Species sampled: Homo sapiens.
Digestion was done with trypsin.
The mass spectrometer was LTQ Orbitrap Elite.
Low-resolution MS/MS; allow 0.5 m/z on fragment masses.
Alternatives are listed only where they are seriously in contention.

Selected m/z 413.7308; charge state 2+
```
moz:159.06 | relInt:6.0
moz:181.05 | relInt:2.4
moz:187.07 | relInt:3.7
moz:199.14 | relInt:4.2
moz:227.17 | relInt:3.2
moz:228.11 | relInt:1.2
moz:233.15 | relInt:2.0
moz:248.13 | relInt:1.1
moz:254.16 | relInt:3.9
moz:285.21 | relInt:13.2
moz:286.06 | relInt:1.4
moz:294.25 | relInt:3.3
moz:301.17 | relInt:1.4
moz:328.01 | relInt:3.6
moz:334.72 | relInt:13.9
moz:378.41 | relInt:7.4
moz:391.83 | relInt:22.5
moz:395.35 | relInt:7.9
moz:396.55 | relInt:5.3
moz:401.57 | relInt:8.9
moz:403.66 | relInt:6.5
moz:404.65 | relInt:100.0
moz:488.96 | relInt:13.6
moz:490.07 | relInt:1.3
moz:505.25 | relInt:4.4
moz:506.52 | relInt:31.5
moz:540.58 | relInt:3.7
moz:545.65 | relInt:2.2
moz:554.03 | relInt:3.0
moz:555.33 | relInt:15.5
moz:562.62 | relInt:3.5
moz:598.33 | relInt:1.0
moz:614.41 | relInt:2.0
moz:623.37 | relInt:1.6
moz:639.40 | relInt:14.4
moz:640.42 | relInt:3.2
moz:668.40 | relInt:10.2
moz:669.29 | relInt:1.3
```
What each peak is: b(2) (159.06); y(1) (181.05); b(3)-H2O (254.16); y(2) (294.25); y(5)++ (334.72); y(6)++ (378.41); parent-H2O++ (404.65); a(5) (505.25); y(4) (555.33); y(5) (668.40); y(5) 13C (669.29)
Best match: ASINM(ox)LR(+6)
Confidence: 0.99
PTMs: oxidation on M5 and a heavy SILAC label on R7
Molecular formula: C27[13C]6H61N11O11S
Calculated monoisotopic mass: 825.4474 Da
Bonds covered: 5 of 6
Protein: Large ribosomal subunit protein uL30 (RPL7, P18124)
Organism: Homo sapiens
Residues the ladder does not order: N4-M5